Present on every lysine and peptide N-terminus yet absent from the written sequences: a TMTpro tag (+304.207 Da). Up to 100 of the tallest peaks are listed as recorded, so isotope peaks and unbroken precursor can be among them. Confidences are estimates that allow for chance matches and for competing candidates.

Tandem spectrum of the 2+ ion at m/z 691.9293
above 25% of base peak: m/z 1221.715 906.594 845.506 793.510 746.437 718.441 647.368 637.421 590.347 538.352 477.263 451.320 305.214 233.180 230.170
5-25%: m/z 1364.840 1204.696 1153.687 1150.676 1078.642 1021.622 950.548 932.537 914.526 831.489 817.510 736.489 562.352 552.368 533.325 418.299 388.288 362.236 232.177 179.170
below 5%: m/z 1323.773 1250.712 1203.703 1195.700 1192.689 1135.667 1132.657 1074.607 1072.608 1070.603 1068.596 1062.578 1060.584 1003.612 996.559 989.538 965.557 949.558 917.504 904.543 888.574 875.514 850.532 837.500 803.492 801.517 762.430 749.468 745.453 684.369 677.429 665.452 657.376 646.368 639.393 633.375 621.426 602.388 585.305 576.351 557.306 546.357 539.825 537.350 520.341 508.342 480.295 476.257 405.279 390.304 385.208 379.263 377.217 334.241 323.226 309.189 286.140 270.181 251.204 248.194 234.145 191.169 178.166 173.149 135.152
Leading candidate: GDLGVVSK (99%)
Mods: only the fixed ones
Molecular formula: C49[13C]14H109N11[15N]4O18
Intensity explained: 68%
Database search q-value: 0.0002
Source protein: CD109 antigen (Cd109, Q8R422)
Position in protein: 183-190
Order not shown by the fragments: none
What each peak is:
m/z 135.152: tag reporter
m/z 270.181: int LGV
m/z 286.140: int DLG
m/z 305.214: whole tag
m/z 334.241: a(1)
m/z 362.236: b(1)
m/z 385.208: int DLGV
m/z 451.320: y(1)
m/z 477.263: b(2)
m/z 520.341: y(2)-H2O
m/z 538.352: y(2)
m/z 562.352: a(3)
m/z 590.347: b(3)
m/z 637.421: y(3)
m/z 647.368: b(4)
m/z 718.441: a(5)
m/z 736.489: y(4)
m/z 746.437: b(5)
m/z 793.510: y(5)
m/z 817.510: a(6)
m/z 845.506: b(6)
m/z 904.543: a(7)
m/z 906.594: y(6)
m/z 914.526: b(7)-H2O
m/z 932.537: b(7)
m/z 1003.612: y(7)-H2O
m/z 1021.622: y(7)

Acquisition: The sample under study is from Mus musculus. The sample was digested using trypsin. Acquisition was done on Orbitrap Fusion Lumos.